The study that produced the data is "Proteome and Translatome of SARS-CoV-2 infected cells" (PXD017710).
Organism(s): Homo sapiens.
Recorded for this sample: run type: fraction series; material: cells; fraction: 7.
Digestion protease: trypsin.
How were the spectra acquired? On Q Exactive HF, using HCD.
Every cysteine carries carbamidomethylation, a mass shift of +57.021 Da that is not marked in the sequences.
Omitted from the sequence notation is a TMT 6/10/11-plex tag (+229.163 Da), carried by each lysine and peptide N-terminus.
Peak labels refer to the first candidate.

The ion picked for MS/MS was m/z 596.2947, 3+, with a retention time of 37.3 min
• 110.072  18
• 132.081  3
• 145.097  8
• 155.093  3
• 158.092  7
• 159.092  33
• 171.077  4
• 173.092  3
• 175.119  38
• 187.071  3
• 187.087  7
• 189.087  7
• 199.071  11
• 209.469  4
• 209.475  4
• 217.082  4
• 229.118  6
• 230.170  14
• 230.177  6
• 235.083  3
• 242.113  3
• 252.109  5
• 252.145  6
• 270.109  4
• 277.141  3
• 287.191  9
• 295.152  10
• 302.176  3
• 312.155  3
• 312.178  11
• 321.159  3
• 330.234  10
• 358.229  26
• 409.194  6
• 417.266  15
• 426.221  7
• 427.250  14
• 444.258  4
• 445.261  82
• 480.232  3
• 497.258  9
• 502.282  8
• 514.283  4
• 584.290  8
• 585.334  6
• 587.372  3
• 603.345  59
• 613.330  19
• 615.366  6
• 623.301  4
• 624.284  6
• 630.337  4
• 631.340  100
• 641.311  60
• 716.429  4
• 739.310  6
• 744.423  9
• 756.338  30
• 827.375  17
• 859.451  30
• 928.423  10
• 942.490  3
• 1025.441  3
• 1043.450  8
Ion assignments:
175.119,y1 +R
312.178,y2 +H
426.221,y3 +N
497.258,y4 +A
584.290,y5 +S
641.311,y6 +G
321.159,y6^2+
756.338,y7 +D
827.375,y8 +A
928.423,y9 +T
1043.450,y10 +D
287.191,b1 +G
358.229,b2 +A
445.261,b3 +S
631.340,b4 +W
744.423,b5 +I
859.451,b6 +D
158.092,y1-17
295.152,y2-17
409.194,y3-17
480.232,y4-17
623.301,y6-18
624.284,y6-17
312.155,y6-18^2+
739.310,y7-17
1025.441,y10-18
427.250,b3-18
613.330,b4-18
942.490,b7-18
330.234,a2
417.266,a3
603.345,a4
716.429,a5
145.097,int. TA-28
173.092,int. TA
187.071,int. AD
189.087,int. DT-28
199.071,int. DT-18
217.082,int. DT
229.118,int. ID
252.109,int. NH
110.072,H immonium
159.092,W immonium
230.170,intact tag
Candidate: GASWIDTADGSANHR, probability 99%
PTMs: only the fixed ones | Chemical formula: C72[13C]4H116N23[15N]O26 | Theoretical neutral mass: 1785.8597 Da | Intensity explained: 89% | Backbone bonds with an ion: 14 of 14 | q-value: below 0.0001 | Organism: Homo sapiens | Neutral mass: 1785.862 Da